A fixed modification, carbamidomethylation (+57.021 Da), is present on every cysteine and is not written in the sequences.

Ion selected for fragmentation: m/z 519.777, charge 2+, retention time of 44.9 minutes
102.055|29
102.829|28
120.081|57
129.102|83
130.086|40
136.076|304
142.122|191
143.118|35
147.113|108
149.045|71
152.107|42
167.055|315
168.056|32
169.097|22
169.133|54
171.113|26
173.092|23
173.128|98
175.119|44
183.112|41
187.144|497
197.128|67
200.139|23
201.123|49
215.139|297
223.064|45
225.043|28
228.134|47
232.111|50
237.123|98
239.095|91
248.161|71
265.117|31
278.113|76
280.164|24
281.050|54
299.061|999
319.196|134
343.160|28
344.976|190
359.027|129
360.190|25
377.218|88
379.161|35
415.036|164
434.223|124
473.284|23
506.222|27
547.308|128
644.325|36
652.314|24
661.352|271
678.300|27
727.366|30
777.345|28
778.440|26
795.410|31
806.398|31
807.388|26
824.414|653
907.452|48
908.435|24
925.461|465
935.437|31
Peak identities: 147.113 [y1], 248.161 [y2], 319.196 [y3], 434.223 [y4], 547.308 [y5], 661.352 [y6], 824.414 [y7], 925.461 [y8], 215.139 [b2], 129.102 [y1-H2O], 130.086 [y1-NH3], 644.325 [y6-NH3], 806.398 [y7-H2O], 807.388 [y7-NH3], 907.452 [y8-H2O], 908.435 [y8-NH3], 197.128 [b2-H2O], 360.190 [b3-H2O], 187.144 [a2], 173.092 [int(AT)], 200.139 [int(NL-CO)], 228.134 [int(NL)], 237.123 [int(TY-CO)], 265.117 [int(TY)], 278.113 [int(YN)], 343.160 [int(NLD)], 379.161 [int(TYN)], 506.222 [int(YNLD)], 136.076 [Y immonium]
Interpretation: ITYNLDATK [99%]
Modifications: none | Theoretical neutral mass: 1037.5393 Da | Explained intensity: 54% | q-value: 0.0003 | Protein's organism: Marchantia polymorpha | Measured neutral mass: 1037.539 Da

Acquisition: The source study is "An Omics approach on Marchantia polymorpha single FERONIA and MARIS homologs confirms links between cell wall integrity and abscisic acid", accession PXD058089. The sample analysed here came from Marchantia polymorpha. The sample: run type: fraction series; material: thallus with rhizoids; pooled conditions: Tak-1, Tak-2, Mpfer-1, Mpmri-1; extract: strong cation exchange fractionation; fraction: SCX fraction 5. Proteins were digested with trypsin. The measurements used Q Exactive Plus as the mass spectrometer and HCD for fragmentation.